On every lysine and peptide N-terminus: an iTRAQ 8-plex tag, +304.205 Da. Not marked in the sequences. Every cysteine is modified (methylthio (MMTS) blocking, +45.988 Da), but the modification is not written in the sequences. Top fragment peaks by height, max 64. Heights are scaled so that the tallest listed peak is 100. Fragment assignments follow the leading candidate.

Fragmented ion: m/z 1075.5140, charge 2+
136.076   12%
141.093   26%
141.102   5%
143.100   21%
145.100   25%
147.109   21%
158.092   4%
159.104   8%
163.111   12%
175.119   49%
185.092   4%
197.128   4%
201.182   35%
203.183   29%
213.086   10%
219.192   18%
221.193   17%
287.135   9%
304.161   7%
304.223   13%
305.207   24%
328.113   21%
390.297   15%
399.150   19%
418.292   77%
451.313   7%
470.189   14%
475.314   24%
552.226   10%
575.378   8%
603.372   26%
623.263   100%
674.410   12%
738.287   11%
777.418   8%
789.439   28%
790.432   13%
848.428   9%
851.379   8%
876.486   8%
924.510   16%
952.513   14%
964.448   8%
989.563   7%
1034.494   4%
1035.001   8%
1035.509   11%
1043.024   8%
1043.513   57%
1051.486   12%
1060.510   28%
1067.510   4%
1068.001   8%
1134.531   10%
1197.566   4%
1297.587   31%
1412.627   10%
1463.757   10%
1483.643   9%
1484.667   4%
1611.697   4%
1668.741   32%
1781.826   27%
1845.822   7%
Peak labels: y5 623.263 | b1 418.292 | precursor-64^2 1043.513 | y1 175.119 | y11-64 1297.587 | b5 789.439 | b3 603.372 | b2 475.314 | a6 924.510 | a1 390.297 | b6 952.513 | b4 674.410 | y9 1051.486 | immonium Y 136.076 | y6 738.287 | y10-64 1134.531 | y4 552.226 | b11-64 1463.757 | y13-64 1483.643 | y2-17 287.135 | y7 851.379 | y8 964.448 | a3 575.378 | y2 304.161 | y1-17 158.092
Putative peptide: LGQADYM[+15.9949]SLLDACVER [very strong, 99%]
Modified residues: oxidation on M7
Precursor mass error: -1.2 ppm
Matched intensity: 51%
Bond coverage: 14 of 15
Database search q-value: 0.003
Neutral mass: 2149.013 Da
Specificity: one end was not made by the enzyme
Stretches of unproven order: C13-V14

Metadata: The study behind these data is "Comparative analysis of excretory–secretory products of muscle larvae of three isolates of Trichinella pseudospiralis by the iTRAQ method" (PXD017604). The sample was obtained from Trichinella pseudospiralis. Sample details: material: excretory-secretory products of muscle larvae; time: muscle larva stage; isolates mixed: USA, Australia, Russia (2 channels each). The protein sample was treated with trypsin for digestion. Data acquired on Q Exactive.